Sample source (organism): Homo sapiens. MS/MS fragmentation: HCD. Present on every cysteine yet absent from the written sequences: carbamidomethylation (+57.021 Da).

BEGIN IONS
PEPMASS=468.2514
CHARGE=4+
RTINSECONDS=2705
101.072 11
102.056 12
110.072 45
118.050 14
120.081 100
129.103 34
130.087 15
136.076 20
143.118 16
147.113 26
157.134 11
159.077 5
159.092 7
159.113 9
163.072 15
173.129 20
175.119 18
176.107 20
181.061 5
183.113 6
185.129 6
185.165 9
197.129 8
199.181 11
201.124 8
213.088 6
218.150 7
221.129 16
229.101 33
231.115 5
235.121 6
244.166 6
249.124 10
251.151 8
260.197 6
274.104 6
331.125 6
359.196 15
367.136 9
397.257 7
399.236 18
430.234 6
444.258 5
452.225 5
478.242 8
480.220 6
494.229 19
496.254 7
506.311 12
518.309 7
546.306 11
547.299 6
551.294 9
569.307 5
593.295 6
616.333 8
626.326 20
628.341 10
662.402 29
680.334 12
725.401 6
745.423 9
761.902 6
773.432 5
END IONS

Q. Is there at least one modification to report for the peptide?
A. Nope.

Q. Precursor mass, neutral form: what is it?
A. 1868.976 Da, where the mass equals 4 times (m/z − 1.00728).

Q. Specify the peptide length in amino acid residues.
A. Peptide length = 17 residues.

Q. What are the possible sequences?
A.
  FTVDSRPLTQVGGDHIK | firm, 99%

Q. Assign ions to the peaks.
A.
147.11	y1+
260.20	y2+
397.26	y3+
569.31	y5+
626.33	y6+
725.40	y7+
761.90	y14++
249.12	b2+
129.10	y1-H2O+
130.09	y1-NH3+
551.29	y5-H2O+
231.12	b2-H2O+
221.13	a2+
367.14	int(GGDH)
101.07	Imm-Q
110.07	Imm-H
120.08	Imm-F

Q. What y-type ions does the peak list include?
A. y1, y2, y3, y5, y6, y7 and y14.

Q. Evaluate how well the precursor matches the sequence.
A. Compared with the calculated m/z (468.2509), the error amounts to +1.1 ppm.

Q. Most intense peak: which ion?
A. Peak at m/z 120.081, assigned Imm-F: the immonium ion of phenylalanine.

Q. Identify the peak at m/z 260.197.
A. The ion observed at m/z 260.197 is y2+. It represents the last 2 residues (IK), charge 1+.